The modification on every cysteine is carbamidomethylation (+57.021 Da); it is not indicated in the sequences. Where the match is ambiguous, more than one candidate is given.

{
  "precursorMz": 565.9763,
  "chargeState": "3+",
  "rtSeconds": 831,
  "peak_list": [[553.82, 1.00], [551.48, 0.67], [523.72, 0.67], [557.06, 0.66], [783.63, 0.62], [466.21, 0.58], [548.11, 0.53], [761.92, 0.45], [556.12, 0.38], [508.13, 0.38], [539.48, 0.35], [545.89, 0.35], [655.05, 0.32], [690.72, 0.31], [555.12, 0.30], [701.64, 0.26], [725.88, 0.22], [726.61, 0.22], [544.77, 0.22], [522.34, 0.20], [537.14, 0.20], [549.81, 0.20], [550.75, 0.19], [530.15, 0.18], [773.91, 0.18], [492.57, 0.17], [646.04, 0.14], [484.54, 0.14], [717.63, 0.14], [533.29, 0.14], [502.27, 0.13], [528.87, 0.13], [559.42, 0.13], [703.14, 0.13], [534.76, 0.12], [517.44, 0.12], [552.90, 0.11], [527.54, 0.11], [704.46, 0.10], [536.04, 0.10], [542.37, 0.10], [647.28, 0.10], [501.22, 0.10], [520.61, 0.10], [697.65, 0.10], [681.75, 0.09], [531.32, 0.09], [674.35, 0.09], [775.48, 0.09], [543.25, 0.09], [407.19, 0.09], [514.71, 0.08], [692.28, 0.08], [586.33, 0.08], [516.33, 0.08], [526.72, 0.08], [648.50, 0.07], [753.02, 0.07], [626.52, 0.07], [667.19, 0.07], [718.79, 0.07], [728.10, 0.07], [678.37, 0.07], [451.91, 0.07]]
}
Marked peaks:
536.04: y9 2+
586.33: y10 2+
655.05: y11 2+
690.72: y12 2+
725.88: y13 2+
761.92: y14 2+
508.13: y14 3+
557.06: b11 2+
775.48: b15 2+
Call: SSAAAHTEKTQIRPAK
P(correct): 0.99
Mass error: +0.4 ppm; Share of listed intensity explained: 19%; From protein: Glutaryl-CoA dehydrogenase, mitochondrial (Gcdh, Q60759); Measured neutral mass: 1694.907 Da; Residues whose order the peaks leave open: E8-Q11, I12-A15

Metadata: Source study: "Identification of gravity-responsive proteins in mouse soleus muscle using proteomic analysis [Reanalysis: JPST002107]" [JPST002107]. Organism: Mus musculus. Soleus muscle proteins, apparently split into soluble and insoluble fractions, tryptic digestion, LC-MS/MS data-dependent acquisition on LTQ Orbitrap Elite; Mascot search against UniProt, 1% FDR; label-free quantification in Progenesis. The sample: strain: C57BL/6J; material: soleus muscle; treatment: hindlimb unloading. Digestion was done with trypsin. Mass spectrometer used: LTQ Orbitrap Elite. Fragment m/z values are accurate only to about 0.5.